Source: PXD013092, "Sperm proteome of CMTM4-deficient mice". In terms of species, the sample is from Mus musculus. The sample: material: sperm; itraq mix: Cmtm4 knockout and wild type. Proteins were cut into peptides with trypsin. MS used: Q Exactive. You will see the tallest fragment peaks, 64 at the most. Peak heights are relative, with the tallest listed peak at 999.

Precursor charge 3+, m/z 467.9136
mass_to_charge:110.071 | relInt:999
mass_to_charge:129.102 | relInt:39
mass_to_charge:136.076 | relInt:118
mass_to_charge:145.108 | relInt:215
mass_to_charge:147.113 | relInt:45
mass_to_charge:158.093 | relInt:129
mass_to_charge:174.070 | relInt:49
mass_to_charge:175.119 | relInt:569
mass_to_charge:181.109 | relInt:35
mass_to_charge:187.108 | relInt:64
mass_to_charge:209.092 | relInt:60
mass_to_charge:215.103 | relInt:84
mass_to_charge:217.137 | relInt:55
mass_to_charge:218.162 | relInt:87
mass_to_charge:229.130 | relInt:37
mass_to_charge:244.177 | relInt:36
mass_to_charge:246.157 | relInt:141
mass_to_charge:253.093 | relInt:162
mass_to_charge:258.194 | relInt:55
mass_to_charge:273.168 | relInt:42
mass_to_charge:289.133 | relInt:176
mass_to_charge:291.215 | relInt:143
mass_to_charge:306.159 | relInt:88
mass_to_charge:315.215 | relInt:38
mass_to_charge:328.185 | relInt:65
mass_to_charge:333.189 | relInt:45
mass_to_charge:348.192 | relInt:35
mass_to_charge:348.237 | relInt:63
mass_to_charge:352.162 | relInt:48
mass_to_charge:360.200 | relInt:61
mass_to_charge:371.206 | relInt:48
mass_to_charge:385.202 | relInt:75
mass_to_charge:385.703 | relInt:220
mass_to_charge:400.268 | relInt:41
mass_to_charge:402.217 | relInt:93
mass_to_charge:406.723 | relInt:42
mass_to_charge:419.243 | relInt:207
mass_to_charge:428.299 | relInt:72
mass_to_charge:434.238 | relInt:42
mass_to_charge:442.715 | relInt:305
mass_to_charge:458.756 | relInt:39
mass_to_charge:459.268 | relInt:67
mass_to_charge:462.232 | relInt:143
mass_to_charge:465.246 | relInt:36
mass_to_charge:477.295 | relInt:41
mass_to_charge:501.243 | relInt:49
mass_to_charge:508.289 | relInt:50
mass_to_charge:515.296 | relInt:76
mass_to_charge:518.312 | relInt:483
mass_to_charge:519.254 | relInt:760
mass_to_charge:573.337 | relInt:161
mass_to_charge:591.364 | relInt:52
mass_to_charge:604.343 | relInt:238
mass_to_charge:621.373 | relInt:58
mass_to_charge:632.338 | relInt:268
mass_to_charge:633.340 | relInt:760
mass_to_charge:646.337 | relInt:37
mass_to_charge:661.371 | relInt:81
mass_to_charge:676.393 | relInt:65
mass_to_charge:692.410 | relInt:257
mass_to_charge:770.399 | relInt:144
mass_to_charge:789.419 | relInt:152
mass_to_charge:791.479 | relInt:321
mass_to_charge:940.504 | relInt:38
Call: [iTRAQ4plex]-TSEGLHDVLMR
Confidence: 0.99
Molecular formula: C56[13C]3H100N17[15N]O19S; Precursor error: -1.0 ppm; Backbone bonds with an ion: 10 of 10; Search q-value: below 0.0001; Protein: Spermatogenesis associated 31 subfamily E member 1 (Spata31e1, A0A1Y7VN40); Precursor neutral mass: 1400.719 Da; Order not fixed by the main ion series: none
Peaks accounted for: imm H = 110.071 | intact tag = 145.108 | y1-NH3 = 158.093 | y1 = 175.119 | internal-DV-CO = 187.108 | internal-DV = 215.103 | a1 = 218.162 | b1 = 246.157 | internal-HD = 253.093 | y2-NH3 = 289.133 | y2 = 306.159 | internal-DVL = 328.185 | b2 = 333.189 | internal-HDV = 352.162 | b6 2+ = 385.202 | y6 2+ = 385.703 | y3-NH3 = 402.217 | y3 = 419.243 | a3 = 434.238 | b7 2+ = 442.715 | b3 = 462.232 | internal-LHDV = 465.246 | b4-H2O = 501.243 | y4 = 518.312 | b4 = 519.254 | a5 = 604.343 | b5 = 632.338 | y5 = 633.340 | y6 = 770.399 | y8 = 940.504